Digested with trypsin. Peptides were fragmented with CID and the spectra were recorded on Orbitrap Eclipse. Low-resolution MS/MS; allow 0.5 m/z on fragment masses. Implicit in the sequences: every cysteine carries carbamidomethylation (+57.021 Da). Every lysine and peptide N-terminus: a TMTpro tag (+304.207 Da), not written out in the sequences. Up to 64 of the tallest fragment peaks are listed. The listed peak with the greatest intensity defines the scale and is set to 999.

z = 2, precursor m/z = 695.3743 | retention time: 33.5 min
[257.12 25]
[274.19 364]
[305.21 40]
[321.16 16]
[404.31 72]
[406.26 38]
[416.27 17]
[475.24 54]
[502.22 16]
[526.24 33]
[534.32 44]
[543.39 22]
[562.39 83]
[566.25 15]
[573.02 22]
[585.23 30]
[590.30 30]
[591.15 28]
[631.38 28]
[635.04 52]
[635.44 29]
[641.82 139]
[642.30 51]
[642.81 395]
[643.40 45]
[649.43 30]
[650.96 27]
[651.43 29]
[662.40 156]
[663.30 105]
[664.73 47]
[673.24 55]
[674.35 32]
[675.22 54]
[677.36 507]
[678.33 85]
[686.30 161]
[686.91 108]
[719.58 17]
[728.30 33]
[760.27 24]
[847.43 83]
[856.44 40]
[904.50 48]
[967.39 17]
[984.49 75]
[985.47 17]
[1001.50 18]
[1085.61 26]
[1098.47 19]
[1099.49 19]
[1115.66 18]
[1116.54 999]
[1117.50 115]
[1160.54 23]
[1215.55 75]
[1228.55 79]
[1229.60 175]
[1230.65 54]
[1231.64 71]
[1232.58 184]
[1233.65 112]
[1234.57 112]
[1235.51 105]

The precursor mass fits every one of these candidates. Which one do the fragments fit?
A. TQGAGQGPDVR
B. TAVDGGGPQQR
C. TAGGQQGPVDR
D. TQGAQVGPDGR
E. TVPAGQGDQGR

Candidate A: TQGAGQGPDVR. How many b and y ions match? 15 for A, 5 for B, 11 for C, 8 for D and 5 for E.

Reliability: 99%
Assigned peaks: 257.12 [y2-17] | 274.19 [y2] | 406.26 [b1] | 526.24 [y5-17] | 534.32 [b2] | 543.39 [y5] | 662.40 [b4] | 686.30 [parent-18(2+)] | 728.30 [y7] | 847.43 [b6] | 856.44 [y9] | 904.50 [b7] | 1001.50 [b8] | 1099.49 [b9-17] | 1116.54 [b9] | 1117.50 [b9 isotope] | 1215.55 [b10]